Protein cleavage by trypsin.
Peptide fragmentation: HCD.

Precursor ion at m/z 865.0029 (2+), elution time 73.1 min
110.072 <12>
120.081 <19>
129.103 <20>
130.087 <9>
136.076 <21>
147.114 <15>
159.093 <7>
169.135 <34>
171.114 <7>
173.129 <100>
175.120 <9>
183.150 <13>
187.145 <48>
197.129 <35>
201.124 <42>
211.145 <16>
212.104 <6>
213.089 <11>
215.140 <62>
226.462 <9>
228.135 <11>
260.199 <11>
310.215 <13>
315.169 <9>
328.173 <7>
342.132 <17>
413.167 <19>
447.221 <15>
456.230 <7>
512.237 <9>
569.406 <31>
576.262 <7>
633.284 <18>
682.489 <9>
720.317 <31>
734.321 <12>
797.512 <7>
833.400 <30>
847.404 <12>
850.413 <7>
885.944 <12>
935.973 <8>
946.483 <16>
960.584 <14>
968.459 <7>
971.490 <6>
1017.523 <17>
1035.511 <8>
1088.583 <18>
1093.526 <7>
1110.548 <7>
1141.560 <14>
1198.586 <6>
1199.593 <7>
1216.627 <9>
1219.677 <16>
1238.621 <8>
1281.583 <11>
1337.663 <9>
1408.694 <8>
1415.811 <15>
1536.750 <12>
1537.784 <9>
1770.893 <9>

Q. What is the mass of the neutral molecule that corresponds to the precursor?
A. Mass (neutral) 1727.991 Da, computed as (m/z − 1.00728) × 2.

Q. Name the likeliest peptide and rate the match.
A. TIVPVMQYDIPIVIK
Probability correct: 0.99

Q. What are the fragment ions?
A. y1-H2O = 129.10, y1-NH3 = 130.09, Y immonium = 136.08, y1 = 147.11, a2 = 187.15, b2-H2O = 197.13, b2 = 215.14, y2 = 260.20, int IVP = 310.22, int PVM = 328.17, int PVMQ = 456.23, y5 = 569.41, y6 = 682.49, int PVMQYD = 734.32, y7 = 797.51, y8 = 960.58, y10 = 1219.68, y12 = 1415.81

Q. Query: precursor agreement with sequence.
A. From the calculated m/z, 865.0021, an error of +1.0 ppm follows.

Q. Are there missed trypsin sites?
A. No.

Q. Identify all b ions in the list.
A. b2.

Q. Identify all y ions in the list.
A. y1, y2, y5, y6, y7, y8, y10 and y12.